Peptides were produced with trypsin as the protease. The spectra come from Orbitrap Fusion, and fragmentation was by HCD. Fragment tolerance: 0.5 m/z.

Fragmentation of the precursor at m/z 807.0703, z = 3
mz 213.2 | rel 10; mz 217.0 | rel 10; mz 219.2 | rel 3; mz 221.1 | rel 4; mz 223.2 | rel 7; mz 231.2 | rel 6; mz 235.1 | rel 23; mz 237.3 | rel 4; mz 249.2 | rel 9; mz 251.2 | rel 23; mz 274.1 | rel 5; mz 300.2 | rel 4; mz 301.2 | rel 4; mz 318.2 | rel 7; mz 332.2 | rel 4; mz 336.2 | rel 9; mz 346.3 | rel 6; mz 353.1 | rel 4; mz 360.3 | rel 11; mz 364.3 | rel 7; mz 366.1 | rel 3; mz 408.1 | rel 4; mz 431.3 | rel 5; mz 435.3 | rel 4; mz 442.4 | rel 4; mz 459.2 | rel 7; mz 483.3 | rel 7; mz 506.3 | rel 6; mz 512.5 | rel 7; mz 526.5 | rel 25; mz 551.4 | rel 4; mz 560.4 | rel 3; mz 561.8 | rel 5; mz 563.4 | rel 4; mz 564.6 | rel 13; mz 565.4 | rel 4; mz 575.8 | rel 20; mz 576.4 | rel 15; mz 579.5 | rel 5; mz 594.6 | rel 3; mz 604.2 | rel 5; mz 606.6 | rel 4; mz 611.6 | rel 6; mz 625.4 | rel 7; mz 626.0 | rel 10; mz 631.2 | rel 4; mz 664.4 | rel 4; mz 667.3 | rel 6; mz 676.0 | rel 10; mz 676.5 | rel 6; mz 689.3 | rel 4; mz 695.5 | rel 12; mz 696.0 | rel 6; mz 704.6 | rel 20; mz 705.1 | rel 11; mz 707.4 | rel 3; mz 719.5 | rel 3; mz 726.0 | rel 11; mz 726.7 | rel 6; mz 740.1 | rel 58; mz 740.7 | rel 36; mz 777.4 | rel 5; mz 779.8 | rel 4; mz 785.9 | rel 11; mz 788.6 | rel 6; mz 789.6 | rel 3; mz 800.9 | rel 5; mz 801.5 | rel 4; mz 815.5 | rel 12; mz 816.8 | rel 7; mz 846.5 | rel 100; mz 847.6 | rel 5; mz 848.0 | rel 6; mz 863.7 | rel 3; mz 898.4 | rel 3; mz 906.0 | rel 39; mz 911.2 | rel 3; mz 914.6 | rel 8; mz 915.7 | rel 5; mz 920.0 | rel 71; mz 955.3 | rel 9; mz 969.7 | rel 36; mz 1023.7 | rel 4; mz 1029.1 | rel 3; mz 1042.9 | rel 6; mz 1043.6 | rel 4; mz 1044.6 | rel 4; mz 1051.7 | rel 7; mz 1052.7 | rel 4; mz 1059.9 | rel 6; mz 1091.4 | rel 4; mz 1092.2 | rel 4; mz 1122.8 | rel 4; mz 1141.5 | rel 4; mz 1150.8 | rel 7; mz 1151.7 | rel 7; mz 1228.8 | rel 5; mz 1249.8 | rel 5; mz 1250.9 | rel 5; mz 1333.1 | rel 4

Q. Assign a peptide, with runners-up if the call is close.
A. HLIAAGHDVHVVTGAPDFVFTSE
ID confidence: 99%

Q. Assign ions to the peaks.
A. {"235.1": "y2", "336.2": "y3", "483.3": "y4", "251.2": "b2", "364.3": "b3", "435.3": "b4", "506.3": "b5", "563.4": "b6", "815.5": "b8", "914.6": "b9", "1051.7": "b10", "526.5": "b10^2+", "1150.8": "b11", "575.8": "b11^2+", "1249.8": "b12", "625.4": "b12^2+", "676.0": "b13^2+", "704.6": "b14^2+", "740.1": "b15^2+", "564.6": "b17^3+", "217.0": "y2-18", "318.2": "y3-18", "346.3": "b3-18", "223.2": "a2", "695.5": "b14-18^2+ or b20^3+", "915.7": "b9 isotope", "1052.7": "b10 isotope", "1250.9": "b12 isotope"}

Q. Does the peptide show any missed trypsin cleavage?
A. No missed sites.

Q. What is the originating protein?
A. L-arabinokinase (ARA1, O23461), residues 89 to 111 (not unique: other genes encoding it, 2).